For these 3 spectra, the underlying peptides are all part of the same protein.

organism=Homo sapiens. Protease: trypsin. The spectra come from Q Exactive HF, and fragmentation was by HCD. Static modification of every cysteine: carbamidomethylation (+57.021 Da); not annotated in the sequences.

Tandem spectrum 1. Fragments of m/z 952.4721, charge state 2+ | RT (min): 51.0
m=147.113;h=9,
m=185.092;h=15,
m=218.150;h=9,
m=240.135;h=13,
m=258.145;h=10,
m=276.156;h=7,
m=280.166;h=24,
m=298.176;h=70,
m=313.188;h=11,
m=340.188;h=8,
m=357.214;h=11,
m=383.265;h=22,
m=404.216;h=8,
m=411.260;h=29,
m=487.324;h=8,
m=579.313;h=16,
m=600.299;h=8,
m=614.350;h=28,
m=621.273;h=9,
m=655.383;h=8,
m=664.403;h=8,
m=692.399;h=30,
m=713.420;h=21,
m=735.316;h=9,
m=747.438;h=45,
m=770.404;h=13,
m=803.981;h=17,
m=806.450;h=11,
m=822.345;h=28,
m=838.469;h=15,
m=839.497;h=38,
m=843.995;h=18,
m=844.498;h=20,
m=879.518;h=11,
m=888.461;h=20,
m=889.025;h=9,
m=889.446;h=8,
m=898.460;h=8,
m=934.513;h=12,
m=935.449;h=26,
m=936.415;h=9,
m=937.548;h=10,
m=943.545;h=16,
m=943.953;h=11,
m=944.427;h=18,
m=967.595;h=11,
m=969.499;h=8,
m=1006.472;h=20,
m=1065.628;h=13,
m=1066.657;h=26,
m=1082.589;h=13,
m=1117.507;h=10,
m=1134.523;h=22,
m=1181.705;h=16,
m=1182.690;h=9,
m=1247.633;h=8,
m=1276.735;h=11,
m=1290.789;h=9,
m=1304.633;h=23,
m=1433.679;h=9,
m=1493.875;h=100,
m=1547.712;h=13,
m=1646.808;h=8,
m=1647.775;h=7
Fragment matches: 147.113: y1; 240.135: b2-H2O; 258.145: b2; 276.156: y2; 313.188: internal IQA; 340.188: b3-NH3; 357.214: b3; 600.299: b5; 621.273: y5; 735.316: y6; 770.404: b7; 822.345: y7; 898.460: b8; 943.953: p-NH3^2; 969.499: b9; 1006.472: y9; 1082.589: b10; 1117.507: y10-NH3; 1134.523: y10; 1304.633: y12; 1433.679: y13; 1547.712: y14; 1646.808: y15
Peptide: KEVNEGIQALSNSEEEK - 99%

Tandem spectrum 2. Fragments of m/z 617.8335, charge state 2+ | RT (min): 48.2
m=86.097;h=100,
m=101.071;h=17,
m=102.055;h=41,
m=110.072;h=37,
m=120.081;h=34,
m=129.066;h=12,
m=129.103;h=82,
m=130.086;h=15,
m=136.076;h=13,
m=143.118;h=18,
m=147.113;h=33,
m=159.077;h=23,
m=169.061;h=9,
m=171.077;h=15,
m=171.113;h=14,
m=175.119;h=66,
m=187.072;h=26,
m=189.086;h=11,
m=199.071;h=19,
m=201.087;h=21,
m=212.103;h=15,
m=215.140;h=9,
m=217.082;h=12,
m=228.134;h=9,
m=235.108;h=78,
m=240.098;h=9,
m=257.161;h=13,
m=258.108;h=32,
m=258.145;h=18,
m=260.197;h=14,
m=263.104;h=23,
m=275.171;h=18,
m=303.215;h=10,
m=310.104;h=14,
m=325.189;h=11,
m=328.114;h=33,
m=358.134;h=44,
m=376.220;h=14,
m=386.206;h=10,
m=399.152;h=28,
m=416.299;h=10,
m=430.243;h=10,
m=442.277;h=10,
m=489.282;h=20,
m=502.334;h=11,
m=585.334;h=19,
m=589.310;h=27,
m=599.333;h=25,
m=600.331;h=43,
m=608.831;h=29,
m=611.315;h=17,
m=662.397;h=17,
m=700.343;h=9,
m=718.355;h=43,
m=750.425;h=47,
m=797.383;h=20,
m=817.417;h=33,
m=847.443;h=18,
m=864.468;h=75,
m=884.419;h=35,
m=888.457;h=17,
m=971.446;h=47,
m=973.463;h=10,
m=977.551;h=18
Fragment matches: 86.097: imm L/I; 102.055: a1; 136.076: imm Y; 159.077: a2; 169.061: b2-H2O; 175.119: y1; 187.072: b2; 240.098: b3-H2O; 258.108: b3; 303.215: y2; 416.299: y3; 489.282: y8^2; 608.831: p-H2O^2; 750.425: y6; 847.443: y7-NH3; 864.468: y7; 977.551: y8
Peptide: EGALNGNYLKR - 99%

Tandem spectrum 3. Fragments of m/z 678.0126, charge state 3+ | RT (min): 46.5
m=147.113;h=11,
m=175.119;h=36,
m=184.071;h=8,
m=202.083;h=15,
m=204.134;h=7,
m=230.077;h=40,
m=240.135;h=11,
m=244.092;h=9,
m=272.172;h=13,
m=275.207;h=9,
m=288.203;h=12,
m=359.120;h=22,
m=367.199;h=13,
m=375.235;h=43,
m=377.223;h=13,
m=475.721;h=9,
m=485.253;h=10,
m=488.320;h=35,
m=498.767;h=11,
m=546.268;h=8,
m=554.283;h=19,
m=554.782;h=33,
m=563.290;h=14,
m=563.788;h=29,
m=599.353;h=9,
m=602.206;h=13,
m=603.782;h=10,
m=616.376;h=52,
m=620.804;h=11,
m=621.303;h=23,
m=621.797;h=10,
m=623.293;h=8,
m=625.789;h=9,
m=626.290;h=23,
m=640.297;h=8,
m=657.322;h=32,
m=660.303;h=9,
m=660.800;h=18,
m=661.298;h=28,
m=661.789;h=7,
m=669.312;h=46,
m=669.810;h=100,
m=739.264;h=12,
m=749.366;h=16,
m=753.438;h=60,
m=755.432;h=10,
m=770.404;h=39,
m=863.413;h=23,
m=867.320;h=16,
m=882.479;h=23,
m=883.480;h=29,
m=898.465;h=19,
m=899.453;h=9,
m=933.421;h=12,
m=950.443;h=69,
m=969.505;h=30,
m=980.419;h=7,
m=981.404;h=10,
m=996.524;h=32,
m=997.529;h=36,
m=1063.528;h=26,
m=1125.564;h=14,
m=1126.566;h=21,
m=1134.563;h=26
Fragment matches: 147.113: y1; 240.135: b2-H2O; 275.207: y2; 475.721: y8^2; 485.253: b9^2; 640.297: b6-NH3; 657.322: b6; 749.366: y6; 770.404: b7; 863.413: y7; 898.465: b8; 933.421: y8-NH3; 950.443: y8; 969.505: b9; 1063.528: y9; 1134.563: y10
Peptide: KEVNEGIQALSNSEEEKK - 99%

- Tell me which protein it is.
  Formin-binding protein 4 (FNBP4, Q8N3X1).

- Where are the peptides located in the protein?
  KEVNEGIQALSNSEEEK (302-318), KEVNEGIQALSNSEEEKK (302-319), EGALNGNYLKR (570-580).

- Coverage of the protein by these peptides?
  29 of 1017 residues, which is 3%.